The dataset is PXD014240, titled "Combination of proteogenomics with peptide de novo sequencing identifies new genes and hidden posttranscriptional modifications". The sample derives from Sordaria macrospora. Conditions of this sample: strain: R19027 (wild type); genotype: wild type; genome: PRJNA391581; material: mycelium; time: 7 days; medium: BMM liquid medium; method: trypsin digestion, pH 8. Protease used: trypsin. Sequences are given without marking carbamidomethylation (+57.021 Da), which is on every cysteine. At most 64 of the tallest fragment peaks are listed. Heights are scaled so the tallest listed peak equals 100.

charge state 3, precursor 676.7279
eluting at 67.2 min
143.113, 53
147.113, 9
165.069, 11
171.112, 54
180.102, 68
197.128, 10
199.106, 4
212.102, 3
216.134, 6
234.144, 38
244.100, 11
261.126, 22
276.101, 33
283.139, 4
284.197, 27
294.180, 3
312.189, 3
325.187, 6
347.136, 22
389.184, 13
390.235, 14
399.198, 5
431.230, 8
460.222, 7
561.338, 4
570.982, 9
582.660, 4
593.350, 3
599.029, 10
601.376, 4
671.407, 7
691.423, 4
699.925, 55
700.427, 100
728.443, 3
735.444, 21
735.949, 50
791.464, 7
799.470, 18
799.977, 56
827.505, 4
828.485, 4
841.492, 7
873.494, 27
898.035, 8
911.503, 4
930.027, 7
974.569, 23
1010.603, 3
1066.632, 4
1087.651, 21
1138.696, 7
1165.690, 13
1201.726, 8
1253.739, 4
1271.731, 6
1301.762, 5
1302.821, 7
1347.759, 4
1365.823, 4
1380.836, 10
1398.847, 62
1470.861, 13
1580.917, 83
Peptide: AVLM[Oxidation]QAPTILFRPAIGVSK
ID confidence: 99%
Modified residues: oxidation on M4 | Calculated mass: 2027.1602 Da | Precursor mass error: +0.8 ppm | Share of listed intensity explained: 51% | Species: Sordaria macrospora | Precursor neutral mass: 2027.162 Da | Residues whose order the peaks leave open: A1-V2, P7-I9, P13-I15, G16-V17
Fragment ions: 1580.917: y15-NH3, 1398.847: y13, 699.925: y13 2+, 171.112: b2, 234.144: y2, 276.101: internal-M[Oxidation]Q, 284.197: b3, 974.569: y9, 347.136: internal-M[Oxidation]QA, 261.126: internal-LM[Oxidation], 1087.651: y10, 735.444: y14 2+, 799.470: y15 2+, 390.235: y4, 389.184: internal-LM[Oxidation]Q, 1380.836: y13-H2O, 147.113: y1, 431.230: b4, 671.407: y7, 460.222: internal-LM[Oxidation]QA, 216.134: y2-H2O, 199.106: internal-PT, 691.423: y13-NH3 2+, 827.505: y8, 728.443: internal-PTILFR, 312.189: internal-PTI, 294.180: internal-PTI-H2O